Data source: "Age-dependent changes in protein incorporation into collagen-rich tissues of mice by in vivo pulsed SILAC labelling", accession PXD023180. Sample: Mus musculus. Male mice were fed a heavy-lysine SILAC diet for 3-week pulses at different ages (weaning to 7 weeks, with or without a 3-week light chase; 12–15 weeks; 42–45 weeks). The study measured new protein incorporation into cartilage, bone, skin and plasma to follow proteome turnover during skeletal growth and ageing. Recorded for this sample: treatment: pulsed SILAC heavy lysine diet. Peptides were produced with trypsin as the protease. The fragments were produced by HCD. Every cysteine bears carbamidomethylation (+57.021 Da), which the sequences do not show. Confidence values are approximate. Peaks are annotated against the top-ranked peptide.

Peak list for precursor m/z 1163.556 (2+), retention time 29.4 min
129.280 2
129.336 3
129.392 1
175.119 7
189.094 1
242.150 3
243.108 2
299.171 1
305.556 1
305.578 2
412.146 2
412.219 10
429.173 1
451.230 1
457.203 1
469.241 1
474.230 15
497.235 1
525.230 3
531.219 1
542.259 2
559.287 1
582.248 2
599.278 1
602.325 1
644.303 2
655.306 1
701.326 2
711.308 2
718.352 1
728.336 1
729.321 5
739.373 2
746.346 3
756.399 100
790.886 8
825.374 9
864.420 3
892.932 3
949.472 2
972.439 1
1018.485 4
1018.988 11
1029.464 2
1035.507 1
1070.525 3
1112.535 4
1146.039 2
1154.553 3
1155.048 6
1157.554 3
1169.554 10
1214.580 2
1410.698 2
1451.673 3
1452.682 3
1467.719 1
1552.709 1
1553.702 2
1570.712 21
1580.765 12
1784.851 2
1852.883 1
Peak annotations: {"y1": 175.12, "internal-P[+15.9949]K": 242.15, "internal-AGN": 243.11, "internal-GP[+15.9949]K": 299.17, "b5-NH3": 412.15, "internal-P[+15.9949]GP[+15.9949]K": 412.22, "b5": 429.17, "y4-NH3": 457.20, "internal-P[+15.9949]GP[+15.9949]KG": 469.24, "y4": 474.23, "b6-NH3": 525.23, "b6": 542.26, "b7-NH3": 582.25, "b7": 599.28, "y5": 602.33, "a8": 718.35, "b8-NH3": 729.32, "y7-NH3": 739.37, "b8": 746.35, "y7": 756.40, "y16^2": 790.89, "b18-H2O^2": 825.37, "y17^2": 864.42, "y18^2": 892.93, "y19^2": 949.47, "b11": 1029.46, "y22^2": 1070.53, "y11": 1112.54, "prec-H2O^2": 1154.55, "prec-NH3^2": 1155.05, "b12": 1157.55, "y12": 1169.55, "b13": 1214.58, "y14": 1410.70, "y15": 1467.72, "b17-H2O": 1552.71, "b17": 1570.71, "y16": 1580.77, "y18": 1784.85, "b20": 1852.88}
Suggested sequence: GEAGNIGFP[+15.9949]GP[+15.9949]KGPSGDPGKP[+15.9949]GER
Match confidence: 75%
Competing matches: anything else [25%]
Neutral mass: 2325.097 Da